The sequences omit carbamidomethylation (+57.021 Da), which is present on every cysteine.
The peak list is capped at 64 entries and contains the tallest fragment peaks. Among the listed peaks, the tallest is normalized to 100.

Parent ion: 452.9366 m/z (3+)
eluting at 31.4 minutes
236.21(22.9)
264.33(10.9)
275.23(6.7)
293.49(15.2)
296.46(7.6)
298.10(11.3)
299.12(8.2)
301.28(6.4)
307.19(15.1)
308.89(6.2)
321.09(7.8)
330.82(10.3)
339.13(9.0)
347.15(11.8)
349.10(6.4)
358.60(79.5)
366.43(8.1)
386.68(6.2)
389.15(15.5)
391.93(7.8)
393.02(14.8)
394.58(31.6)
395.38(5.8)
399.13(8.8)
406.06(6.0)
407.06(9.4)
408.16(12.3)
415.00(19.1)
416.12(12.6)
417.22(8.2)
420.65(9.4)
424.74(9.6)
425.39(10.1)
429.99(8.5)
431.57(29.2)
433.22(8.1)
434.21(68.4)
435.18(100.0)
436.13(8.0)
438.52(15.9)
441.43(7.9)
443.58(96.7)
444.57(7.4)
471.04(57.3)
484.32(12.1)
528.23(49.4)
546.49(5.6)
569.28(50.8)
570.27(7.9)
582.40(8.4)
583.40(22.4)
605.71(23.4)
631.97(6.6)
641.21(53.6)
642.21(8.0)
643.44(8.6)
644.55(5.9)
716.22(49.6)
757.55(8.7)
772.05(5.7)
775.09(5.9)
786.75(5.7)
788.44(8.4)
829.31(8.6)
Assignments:
471.04  y4
236.21  y4(2+)
528.23  y5 +G
641.21  y6 +L
321.09  y6(2+)
788.44  y7 +M[Oxidation]
394.58  y7(2+)
569.28  b5
716.22  b6 +M[Oxidation]
358.60  b6(2+)
829.31  b7 +L
415.00  b7(2+)
443.58  b8(2+) +G
339.13  b3-H2O
605.71  b11(2+) or y11-H2O(2+)
570.27  b5 M+1
642.21  y6 M+1
Suggested sequence: KIDVLM[Oxidation]LGPQVK (probable)
Formula: C61H109N15O17S | Calculated mass: 1355.7847 Da | Mass error: +2.4 ppm | Cleavages seen: 4 of 11

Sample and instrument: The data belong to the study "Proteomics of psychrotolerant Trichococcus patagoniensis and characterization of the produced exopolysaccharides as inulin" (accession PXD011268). The origin of the sample is Trichococcus patagoniensis. The sample: strain: DSM 18806T; material: cells; treatment: growth at 30 °C; extract: French press lysate, in-gel tryptic digest; fraction: gel slice d. Protein cleavage by trypsin. Acquisition details: instrument LTQ Orbitrap, fragmentation CID. Fragments were measured at unit resolution, so match them within 0.5 m/z.